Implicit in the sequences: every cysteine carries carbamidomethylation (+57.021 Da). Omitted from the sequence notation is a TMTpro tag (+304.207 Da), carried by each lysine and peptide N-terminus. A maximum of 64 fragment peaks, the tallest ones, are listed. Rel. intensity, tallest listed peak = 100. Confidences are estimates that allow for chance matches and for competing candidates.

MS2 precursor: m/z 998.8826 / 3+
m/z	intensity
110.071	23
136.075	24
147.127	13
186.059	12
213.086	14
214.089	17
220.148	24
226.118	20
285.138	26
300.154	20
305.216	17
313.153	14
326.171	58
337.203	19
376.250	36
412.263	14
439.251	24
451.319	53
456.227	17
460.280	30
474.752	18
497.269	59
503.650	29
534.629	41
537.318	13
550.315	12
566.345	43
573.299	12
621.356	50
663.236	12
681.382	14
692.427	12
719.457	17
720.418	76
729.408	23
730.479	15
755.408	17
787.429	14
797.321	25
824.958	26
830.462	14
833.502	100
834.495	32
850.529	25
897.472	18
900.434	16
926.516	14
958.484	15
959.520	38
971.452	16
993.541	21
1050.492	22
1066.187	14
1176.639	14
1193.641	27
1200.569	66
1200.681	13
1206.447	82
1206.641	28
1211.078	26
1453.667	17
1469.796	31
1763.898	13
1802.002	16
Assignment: ASSAVLCLSYLPDILVTGTYDK
Match probability: 0.99
Alternatives: none found
Chemical formula: C123[13C]14H222N26[15N]4O41S
Theoretical neutral mass: 2993.6281 Da
Matched intensity: 39%
Bonds covered: 13 of 21
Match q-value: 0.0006
Protein's organism: Homo sapiens
Measured neutral mass: 2993.626 Da
Peak annotations:
110.071	23	unknown
136.075	24	imm(Y)
147.127	13	unknown
186.059	12	unknown
213.086	14	unknown
214.089	17	unknown
220.148	24	unknown
226.118	20	unknown
285.138	26	unknown
300.154	20	unknown
305.216	17	intact tag
313.153	14	unknown
326.171	58	internal LPD
337.203	19	unknown
376.250	36	b1
412.263	14	unknown
439.251	24	internal LPDI
451.319	53	y1
456.227	17	unknown
460.280	30	unknown
474.752	18	unknown
497.269	59	unknown
503.650	29	unknown
534.629	41	unknown
537.318	13	unknown
550.315	12	b3
566.345	43	y2
573.299	12	unknown
621.356	50	b4
663.236	12	unknown
681.382	14	unknown
692.427	12	a5
719.457	17	unknown
720.418	76	b5
729.408	23	y3
730.479	15	unknown
755.408	17	unknown
787.429	14	unknown
797.321	25	unknown
824.958	26	unknown
830.462	14	y4
833.502	100	b6
834.495	32	unknown
850.529	25	unknown
897.472	18	unknown
900.434	16	unknown
926.516	14	unknown
958.484	15	unknown
959.520	38	unknown
971.452	16	unknown
993.541	21	b7
1050.492	22	unknown
1066.187	14	unknown
1176.639	14	unknown
1193.641	27	b9
1200.569	66	unknown
1200.681	13	y8
1206.447	82	unknown
1206.641	28	unknown
1211.078	26	unknown
1453.667	17	unknown
1469.796	31	b11
1763.898	13	unknown
1802.002	16	y13

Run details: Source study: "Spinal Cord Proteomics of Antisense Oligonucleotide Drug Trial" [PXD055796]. The sample analysed here came from Homo sapiens. Sample details: run type: fraction series; material: spinal cord tissue; extract: high-pH reversed-phase peptide fraction; fraction: 24. Proteolysis was carried out with trypsin. Spectra were recorded on Orbitrap Astral using HCD fragmentation.